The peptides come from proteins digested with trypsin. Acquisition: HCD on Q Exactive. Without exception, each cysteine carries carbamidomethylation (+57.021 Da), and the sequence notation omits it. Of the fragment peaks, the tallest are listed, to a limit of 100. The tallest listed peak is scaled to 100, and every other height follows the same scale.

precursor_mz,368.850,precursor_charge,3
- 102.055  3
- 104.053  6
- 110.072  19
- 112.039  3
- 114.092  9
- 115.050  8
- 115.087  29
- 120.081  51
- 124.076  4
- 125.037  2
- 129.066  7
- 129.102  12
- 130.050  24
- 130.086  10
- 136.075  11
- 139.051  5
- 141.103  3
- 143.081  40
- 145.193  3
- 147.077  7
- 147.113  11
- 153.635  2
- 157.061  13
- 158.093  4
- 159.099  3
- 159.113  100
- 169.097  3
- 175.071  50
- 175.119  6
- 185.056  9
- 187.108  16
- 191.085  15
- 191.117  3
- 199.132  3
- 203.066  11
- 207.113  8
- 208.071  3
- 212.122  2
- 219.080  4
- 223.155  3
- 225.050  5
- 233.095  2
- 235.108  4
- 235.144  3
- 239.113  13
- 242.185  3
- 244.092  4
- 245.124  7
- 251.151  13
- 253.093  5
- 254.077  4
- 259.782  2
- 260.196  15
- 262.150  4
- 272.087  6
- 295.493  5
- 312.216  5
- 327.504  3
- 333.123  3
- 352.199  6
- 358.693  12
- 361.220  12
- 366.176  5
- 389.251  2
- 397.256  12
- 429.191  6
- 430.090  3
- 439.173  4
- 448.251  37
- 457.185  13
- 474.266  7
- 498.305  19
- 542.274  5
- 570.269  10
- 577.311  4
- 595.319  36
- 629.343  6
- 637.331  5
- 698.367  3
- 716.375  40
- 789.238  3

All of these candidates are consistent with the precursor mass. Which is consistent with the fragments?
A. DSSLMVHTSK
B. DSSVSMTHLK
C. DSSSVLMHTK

DSSVSMTHLK, labeled B.

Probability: 0.99
Interpreted peaks: immonium M at 104.05; immonium H at 110.07; y1-H2O at 129.10; y1-NH3 at 130.09; y1 at 147.11; a2 at 175.07; b2-H2O at 185.06; y3++ at 199.13; b2 at 203.07; y2-H2O at 242.19; y2 at 260.20; b3-H2O at 272.09; internal-THL at 352.20; y6++ at 358.69; y3 at 397.26; internal-SMTH at 457.19; y4 at 498.31; y5 at 629.34; y6-H2O at 698.37; y6 at 716.38